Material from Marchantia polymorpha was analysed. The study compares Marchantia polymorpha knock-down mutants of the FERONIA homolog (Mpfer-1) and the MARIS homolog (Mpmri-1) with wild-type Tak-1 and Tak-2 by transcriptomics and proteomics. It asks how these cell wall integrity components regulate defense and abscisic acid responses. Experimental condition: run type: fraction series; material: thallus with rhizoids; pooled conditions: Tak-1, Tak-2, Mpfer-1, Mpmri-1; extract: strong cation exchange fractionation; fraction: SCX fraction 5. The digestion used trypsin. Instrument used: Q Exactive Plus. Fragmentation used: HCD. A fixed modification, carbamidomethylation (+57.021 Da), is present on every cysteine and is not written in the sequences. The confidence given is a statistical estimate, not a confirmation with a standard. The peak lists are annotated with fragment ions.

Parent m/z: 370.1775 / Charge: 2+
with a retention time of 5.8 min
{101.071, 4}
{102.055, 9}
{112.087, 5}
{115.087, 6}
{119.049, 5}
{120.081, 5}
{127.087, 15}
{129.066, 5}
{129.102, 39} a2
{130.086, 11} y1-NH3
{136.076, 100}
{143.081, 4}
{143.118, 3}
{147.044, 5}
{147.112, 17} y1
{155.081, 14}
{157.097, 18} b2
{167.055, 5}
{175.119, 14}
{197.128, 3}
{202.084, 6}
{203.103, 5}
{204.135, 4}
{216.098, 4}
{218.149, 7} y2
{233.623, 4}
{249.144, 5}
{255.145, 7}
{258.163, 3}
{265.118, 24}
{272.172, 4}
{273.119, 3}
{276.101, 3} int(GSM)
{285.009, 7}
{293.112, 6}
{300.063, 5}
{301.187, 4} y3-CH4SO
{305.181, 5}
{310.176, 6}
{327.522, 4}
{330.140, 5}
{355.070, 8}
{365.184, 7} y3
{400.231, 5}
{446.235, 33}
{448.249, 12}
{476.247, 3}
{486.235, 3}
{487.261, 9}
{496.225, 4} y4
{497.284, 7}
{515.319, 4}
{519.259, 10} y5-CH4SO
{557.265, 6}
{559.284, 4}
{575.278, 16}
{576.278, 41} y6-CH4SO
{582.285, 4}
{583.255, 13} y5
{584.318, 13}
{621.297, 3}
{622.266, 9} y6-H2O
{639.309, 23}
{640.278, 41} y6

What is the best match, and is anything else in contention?
VGSMM[Oxidation]AK
ID confidence: 0.95